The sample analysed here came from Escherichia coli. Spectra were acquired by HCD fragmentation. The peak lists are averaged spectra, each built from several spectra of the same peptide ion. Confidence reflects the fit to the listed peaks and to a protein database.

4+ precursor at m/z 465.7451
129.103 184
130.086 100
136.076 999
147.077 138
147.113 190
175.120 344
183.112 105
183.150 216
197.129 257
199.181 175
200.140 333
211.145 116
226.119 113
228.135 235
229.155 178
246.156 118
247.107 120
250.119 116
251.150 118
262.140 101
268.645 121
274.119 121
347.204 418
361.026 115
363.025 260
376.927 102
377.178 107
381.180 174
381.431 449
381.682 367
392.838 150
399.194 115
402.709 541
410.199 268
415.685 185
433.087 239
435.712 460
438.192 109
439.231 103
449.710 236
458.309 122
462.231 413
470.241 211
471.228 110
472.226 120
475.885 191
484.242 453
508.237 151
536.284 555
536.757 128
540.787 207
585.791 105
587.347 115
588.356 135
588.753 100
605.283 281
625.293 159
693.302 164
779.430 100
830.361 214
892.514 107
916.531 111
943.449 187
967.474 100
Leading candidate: DRHGPLQYLLMPTYR (99%)
Formula: C84H130N24O22S
Intensity explained: 26%
Stretches of unproven order: D1-L6, L10-M11, T13-Y14
Assigned peaks:
129.103 184 n/a
130.086 100 n/a
136.076 999 immonium Y
147.077 138 n/a
147.113 190 n/a
175.120 344 y1
183.112 105 n/a
183.150 216 n/a
197.129 257 n/a
199.181 175 n/a
200.140 333 n/a
211.145 116 n/a
226.119 113 b6(3+)
228.135 235 n/a
229.155 178 n/a
246.156 118 n/a
247.107 120 n/a
250.119 116 n/a
251.150 118 n/a
262.140 101 n/a
268.645 121 y4(2+)
274.119 121 n/a
347.204 418 n/a
361.026 115 n/a
363.025 260 n/a
376.927 102 n/a
377.178 107 n/a
381.180 174 n/a
381.431 449 n/a
381.682 367 n/a
392.838 150 n/a
399.194 115 n/a
402.709 541 b7(2+)
410.199 268 n/a
415.685 185 n/a
433.087 239 n/a
435.712 460 n/a
438.192 109 n/a
439.231 103 y3
449.710 236 n/a
458.309 122 n/a
462.231 413 n/a
470.241 211 n/a
471.228 110 n/a
472.226 120 n/a
475.885 191 n/a
484.242 453 b8(2+)
508.237 151 n/a
536.284 555 y4
536.757 128 n/a
540.787 207 b9(2+)
585.791 105 n/a
587.347 115 n/a
588.356 135 n/a
588.753 100 n/a
605.283 281 n/a
625.293 159 n/a
693.302 164 n/a
779.430 100 n/a
830.361 214 n/a
892.514 107 n/a
916.531 111 n/a
943.449 187 n/a
967.474 100 b8